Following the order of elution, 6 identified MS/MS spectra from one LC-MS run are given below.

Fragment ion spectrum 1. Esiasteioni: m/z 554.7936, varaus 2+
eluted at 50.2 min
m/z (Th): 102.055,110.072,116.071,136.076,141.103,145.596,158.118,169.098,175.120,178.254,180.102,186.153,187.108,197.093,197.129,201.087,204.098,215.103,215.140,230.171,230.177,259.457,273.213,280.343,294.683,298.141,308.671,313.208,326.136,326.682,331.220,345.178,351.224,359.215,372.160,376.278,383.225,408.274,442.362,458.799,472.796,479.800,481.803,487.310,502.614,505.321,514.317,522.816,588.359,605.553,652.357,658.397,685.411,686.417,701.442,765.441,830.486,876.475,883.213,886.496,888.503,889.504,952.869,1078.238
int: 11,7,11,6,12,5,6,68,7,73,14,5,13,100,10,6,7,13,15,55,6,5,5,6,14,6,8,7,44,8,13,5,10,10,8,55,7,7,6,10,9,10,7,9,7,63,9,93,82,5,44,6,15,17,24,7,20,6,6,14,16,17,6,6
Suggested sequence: [+42.0106]-TAEIM[+15.9949]EK[+229.1629] 99%
Chemical formula: C44[13C]4H82N9[15N]O17S
Annotation: 102.055 is imm. E, 116.071 is a_1, 187.108 is a_2, 197.093 is b_2-H2O, 215.103 is b_2, 230.171 is intact tag, 326.136 is b_3-H2O, 351.224 is y_4-CH4SO(2+), 376.278 is y_1, 383.225 is y_4(2+), 487.310 is y_2-H2O, 505.321 is y_2, 588.359 is y_3-CH4SO, 652.357 is y_3, 701.442 is y_4-CH4SO, 765.441 is y_4, 830.486 is y_5-CH4SO, 876.475 is y_5-H2O

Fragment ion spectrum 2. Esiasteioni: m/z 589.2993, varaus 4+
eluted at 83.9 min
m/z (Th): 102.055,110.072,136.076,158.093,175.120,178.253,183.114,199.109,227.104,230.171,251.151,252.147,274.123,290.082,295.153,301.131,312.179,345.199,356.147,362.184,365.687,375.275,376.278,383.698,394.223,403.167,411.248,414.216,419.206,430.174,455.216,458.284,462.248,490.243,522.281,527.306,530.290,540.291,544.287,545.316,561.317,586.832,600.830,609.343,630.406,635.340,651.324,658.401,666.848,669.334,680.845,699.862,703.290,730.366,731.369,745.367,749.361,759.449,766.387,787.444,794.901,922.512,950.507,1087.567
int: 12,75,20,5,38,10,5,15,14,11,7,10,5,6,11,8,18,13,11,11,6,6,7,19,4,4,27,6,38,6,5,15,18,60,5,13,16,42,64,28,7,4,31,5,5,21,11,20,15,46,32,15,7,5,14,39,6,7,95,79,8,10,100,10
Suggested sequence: [+229.1629]-DISLEYHLC[+57.0215]EVPEEVHR 99%
Chemical formula: C100[13C]4H161N26[15N]O33S
Annotation: 102.055 is imm. E, 110.072 is imm. H, 136.076 is imm. Y, 158.093 is y_1-NH3, 175.120 is y_1, 199.109 is int PE-CO, 227.104 is int PE, 230.171 is intact tag, 251.151 is int HL, 274.123 is int LC[+57.0215], 290.082 is int C[+57.0215]E, 295.153 is y_2-NH3, 301.131 is int YH, 312.179 is y_2, 345.199 is b_1, 356.147 is int PEE, 383.698 is y_6(2+), 394.223 is y_3-NH3, 403.167 is int LC[+57.0215]E, 411.248 is y_3, 414.216 is int YHL, 430.174 is int EYH, 455.216 is int EVPE, 458.284 is b_2, 522.281 is y_4-H2O, 527.306 is b_3-H2O, 540.291 is y_4, 544.287 is b_7(2+), 545.316 is b_3, 600.830 is b_8(2+), 630.406 is a_4, 651.324 is y_5-H2O, 658.401 is b_4, 669.334 is y_5, 680.845 is b_9(2+), 745.367 is b_10(2+), 749.361 is y_6-NH3, 759.449 is a_5, 766.387 is y_6, 787.444 is b_5, 794.901 is b_11(2+), 922.512 is a_6, 950.507 is b_6, 1087.567 is b_7

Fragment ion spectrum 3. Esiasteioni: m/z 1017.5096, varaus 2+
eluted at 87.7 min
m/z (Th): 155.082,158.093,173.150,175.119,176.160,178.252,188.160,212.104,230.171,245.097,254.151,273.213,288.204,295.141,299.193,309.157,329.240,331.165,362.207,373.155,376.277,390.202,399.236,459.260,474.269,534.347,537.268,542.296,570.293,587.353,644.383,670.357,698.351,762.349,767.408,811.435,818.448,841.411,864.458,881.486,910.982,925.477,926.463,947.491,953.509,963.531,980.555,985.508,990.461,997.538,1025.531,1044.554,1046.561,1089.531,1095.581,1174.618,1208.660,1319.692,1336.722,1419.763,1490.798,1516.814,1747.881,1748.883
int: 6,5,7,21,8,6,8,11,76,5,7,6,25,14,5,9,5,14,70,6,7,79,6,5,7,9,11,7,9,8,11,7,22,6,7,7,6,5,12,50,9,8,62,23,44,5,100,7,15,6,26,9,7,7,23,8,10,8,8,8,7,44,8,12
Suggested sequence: [+229.1629]-C[+57.0215]PM[+15.9949]QIDVPNM[+15.9949]IGELR 99%
Chemical formula: C82[13C]4H145N22[15N]O27S3
Annotation: 158.093 is y_1-NH3, 175.119 is y_1, 230.171 is intact tag, 288.204 is y_2, 362.207 is a_1, 373.155 is int PM[+15.9949]Q, 390.202 is b_1, 399.236 is y_3-H2O, 459.260 is a_2, 474.269 is y_4, 570.293 is b_3-CH4SO, 587.353 is y_5, 698.351 is b_4-CH4SO, 762.349 is b_4, 811.435 is b_5-CH4SO, 881.486 is y_8-CH4SO, 926.463 is b_6-CH4SO, 980.555 is y_9-CH4SO, 985.508 is prec-CH4SO(2+), 990.461 is b_6, 1025.531 is b_7-CH4SO, 1044.554 is y_9, 1089.531 is b_7, 1095.581 is y_10-CH4SO, 1208.660 is y_11-CH4SO, 1336.722 is y_12-CH4SO

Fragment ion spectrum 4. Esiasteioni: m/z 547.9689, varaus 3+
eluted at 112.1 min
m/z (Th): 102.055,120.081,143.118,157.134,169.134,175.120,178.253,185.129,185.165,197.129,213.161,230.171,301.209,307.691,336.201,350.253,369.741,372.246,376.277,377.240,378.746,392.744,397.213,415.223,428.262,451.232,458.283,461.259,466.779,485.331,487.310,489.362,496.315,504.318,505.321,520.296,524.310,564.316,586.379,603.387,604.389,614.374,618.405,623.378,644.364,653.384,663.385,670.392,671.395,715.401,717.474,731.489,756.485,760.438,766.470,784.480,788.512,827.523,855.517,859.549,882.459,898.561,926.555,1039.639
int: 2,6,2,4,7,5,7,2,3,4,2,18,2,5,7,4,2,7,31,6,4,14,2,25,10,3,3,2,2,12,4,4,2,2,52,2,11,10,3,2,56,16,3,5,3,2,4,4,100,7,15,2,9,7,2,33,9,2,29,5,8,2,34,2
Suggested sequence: [+229.1629]-FFVSGDPVLFER 90%
Chemical formula: C76[13C]4H117N16[15N]O20
Annotation: 102.055 is imm. E, 120.081 is imm. F, 175.120 is y_1, 230.171 is intact tag, 377.240 is b_1, 451.232 is y_3, 496.315 is a_2, 524.310 is b_2, 564.316 is y_4, 623.378 is b_3, 663.385 is y_5, 760.438 is y_6, 882.459 is b_6
Probably mixed in: [+229.1629]-AALEGIAAIVEK[+229.1629] (3+), giving 372.246 is b_2, 376.277 is y_1, 485.331 is b_3, 505.321 is y_2, 604.389 is y_3, 614.374 is b_4, 671.395 is b_5, 717.474 is y_4, 784.480 is b_6, 788.512 is y_5, 855.517 is b_7, 859.549 is y_6, 926.555 is b_8, 1039.639 is b_9

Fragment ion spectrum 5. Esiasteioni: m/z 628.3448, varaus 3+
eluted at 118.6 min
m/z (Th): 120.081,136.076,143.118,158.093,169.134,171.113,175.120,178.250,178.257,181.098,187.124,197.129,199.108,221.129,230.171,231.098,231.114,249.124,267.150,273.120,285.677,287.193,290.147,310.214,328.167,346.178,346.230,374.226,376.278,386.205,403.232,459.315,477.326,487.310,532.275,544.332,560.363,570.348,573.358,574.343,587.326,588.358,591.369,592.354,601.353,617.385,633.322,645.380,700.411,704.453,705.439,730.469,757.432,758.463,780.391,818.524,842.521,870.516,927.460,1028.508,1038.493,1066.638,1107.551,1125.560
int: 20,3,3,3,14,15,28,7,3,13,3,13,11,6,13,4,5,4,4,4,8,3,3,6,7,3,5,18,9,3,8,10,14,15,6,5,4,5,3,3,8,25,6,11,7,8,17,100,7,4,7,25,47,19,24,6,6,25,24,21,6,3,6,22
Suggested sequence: [+229.1629]-GSLTGIPTFFTELDR 99%
Chemical formula: C83[13C]4H136N19[15N]O26
Annotation: 120.081 is imm. F, 143.118 is int GI-CO, 158.093 is y_1-NH3, 171.113 is int GI, 175.120 is y_1, 181.098 is int PT-H2O, 199.108 is int PT, 221.129 is int TF-CO, 230.171 is intact tag, 231.098 is int TE, 231.114 is int TF-H2O, 249.124 is int TF, 273.120 is y_2-NH3, 287.193 is b_1, 290.147 is y_2, 328.167 is int PTF-H2O, 346.178 is int PTF, 346.230 is a_2, 374.226 is b_2, 386.205 is y_3-NH3, 403.232 is y_3, 459.315 is a_3, 487.310 is b_3, 532.275 is y_4, 560.363 is a_4, 570.348 is b_4-H2O, 588.358 is b_4, 617.385 is a_5, 633.322 is y_5, 645.380 is b_5, 730.469 is a_6, 758.463 is b_6, 780.391 is y_6, 927.460 is y_7, 1028.508 is y_8, 1107.551 is y_9-H2O, 1125.560 is y_9

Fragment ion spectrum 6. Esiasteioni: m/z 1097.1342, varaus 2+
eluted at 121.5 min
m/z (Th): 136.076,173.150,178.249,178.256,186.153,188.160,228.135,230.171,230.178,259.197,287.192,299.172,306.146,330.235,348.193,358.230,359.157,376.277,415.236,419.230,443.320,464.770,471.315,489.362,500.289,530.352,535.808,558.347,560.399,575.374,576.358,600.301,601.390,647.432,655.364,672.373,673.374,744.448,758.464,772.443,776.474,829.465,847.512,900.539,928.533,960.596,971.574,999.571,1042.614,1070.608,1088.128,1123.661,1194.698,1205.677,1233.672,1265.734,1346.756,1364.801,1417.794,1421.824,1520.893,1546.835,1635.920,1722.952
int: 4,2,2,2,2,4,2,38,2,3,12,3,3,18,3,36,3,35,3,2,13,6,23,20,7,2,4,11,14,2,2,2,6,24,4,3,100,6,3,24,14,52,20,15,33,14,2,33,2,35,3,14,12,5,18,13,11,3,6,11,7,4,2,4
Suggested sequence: [+229.1629]-GAISDVGVAAYLAESALK[+229.1629] 99%
Chemical formula: C93[13C]8H167N21[15N]2O30
Annotation: 136.076 is imm. Y, 228.135 is int GVA, 230.171 is intact tag, 259.197 is a_1, 287.192 is b_1, 299.172 is int GVAA, 306.146 is int AAY, 330.235 is a_2, 348.193 is int AYL, 358.230 is b_2, 359.157 is int SDVG, 376.277 is y_1, 419.230 is int AAYL, 443.320 is a_3, 471.315 is b_3, 489.362 is y_2, 530.352 is a_4, 558.347 is b_4, 560.399 is y_3, 647.432 is y_4, 655.364 is b_5-H2O, 673.374 is b_5, 744.448 is a_6, 758.464 is y_5-H2O, 772.443 is b_6, 776.474 is y_5, 829.465 is b_7, 847.512 is y_6, 900.539 is a_8, 928.533 is b_8, 960.596 is y_7, 971.574 is a_9, 999.571 is b_9, 1042.614 is a_10, 1070.608 is b_10, 1088.128 is prec-H2O(2+), 1123.661 is y_8, 1194.698 is y_9, 1205.677 is a_11, 1233.672 is b_11, 1265.734 is y_10, 1346.756 is b_12, 1364.801 is y_11, 1417.794 is b_13, 1421.824 is y_12, 1520.893 is y_13, 1546.835 is b_14, 1635.920 is y_14, 1722.952 is y_15

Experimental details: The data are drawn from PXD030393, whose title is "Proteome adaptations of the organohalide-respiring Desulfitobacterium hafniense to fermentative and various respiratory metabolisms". Source species: Desulfitobacterium hafniense DCB-2. Conditions of this sample: strain: DCB-2; material: cells; extract: OFF-Gel peptide fraction; fraction: 02. Proteins were cut into peptides with trypsin. Setup: Orbitrap Fusion Lumos, HCD.